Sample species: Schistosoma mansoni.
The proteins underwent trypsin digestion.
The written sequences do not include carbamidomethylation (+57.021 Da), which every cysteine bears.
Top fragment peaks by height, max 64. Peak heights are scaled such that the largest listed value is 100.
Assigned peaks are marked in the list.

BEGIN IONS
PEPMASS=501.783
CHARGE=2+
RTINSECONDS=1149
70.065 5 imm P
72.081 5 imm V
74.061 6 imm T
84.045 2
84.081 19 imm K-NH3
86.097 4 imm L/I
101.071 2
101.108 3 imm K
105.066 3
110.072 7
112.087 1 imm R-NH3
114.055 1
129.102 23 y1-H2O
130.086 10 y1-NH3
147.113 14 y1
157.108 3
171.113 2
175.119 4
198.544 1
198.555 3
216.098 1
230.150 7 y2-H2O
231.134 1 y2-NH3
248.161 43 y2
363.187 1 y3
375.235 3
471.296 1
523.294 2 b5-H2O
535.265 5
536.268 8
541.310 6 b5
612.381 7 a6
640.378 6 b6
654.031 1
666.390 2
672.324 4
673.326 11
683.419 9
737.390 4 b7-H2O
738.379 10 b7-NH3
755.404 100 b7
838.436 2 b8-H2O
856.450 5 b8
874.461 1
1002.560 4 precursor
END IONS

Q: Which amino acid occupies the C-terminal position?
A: K, that is, lysine.

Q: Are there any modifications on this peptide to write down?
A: No.

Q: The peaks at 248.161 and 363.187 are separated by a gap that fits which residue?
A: The observed gap, 115.026, agrees with the residue mass of aspartate (D), 115.027.

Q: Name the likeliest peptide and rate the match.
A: RPLSSVDTK - high, 99%

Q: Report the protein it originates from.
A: Erythrocyte membrane protein, putative (A0A5K4F7L8), residues 587 to 595.